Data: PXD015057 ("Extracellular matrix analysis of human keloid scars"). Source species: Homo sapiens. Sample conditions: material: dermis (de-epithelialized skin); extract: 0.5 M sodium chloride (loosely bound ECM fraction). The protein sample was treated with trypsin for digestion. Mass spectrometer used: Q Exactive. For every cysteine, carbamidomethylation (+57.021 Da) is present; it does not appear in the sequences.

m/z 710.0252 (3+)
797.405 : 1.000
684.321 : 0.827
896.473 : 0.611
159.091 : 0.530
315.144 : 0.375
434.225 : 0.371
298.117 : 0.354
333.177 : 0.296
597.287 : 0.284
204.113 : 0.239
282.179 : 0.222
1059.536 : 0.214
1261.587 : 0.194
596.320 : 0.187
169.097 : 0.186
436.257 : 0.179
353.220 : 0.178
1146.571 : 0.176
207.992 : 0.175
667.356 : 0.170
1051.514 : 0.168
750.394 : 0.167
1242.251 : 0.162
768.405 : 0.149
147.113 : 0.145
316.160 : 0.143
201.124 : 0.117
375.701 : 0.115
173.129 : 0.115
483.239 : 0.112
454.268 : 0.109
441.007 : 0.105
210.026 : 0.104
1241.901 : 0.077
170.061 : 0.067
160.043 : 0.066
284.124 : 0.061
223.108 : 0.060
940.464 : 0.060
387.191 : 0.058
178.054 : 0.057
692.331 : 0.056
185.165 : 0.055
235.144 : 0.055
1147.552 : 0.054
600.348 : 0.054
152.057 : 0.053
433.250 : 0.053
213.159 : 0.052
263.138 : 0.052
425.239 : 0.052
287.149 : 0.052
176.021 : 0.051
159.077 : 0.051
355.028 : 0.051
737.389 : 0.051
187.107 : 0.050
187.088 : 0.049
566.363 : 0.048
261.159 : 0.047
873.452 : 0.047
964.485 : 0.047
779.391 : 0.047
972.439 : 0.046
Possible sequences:
  WQPAIATVDSYVISYTGEK (99%)
Modified residues: none
Theoretical neutral mass: 2127.0524 Da
Error: +0.6 ppm
Matched intensity: 75%
Bond coverage: 15 of 18
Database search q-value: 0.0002
Protein: Tenascin (TNC, P24821)
Position in protein: 1819-1837
Interpreted peaks: y1 (147.11), internal TG (159.08), imm. W (159.09), internal PA (169.10), internal TV-CO (173.13), internal VI-CO (185.17), internal TV (201.12), internal VI (213.16), internal YV-CO (235.14), internal YV (263.14), internal PAI (282.18), a2 (287.15), b2-NH3 (298.12), b2 (315.14), y3 (333.18), internal PAIA (353.22), y4 (434.23), internal PAIAT (454.27), b4 (483.24), b5 (596.32), y5 (597.29), b6 (667.36), y6 (684.32), b7-H2O (750.39), b7 (768.41), y7-H2O (779.39), y7 (797.41), y8 (896.47), b9-H2O (964.49), b10-H2O (1051.51), y9 (1059.54), y10 (1146.57), y11 (1261.59)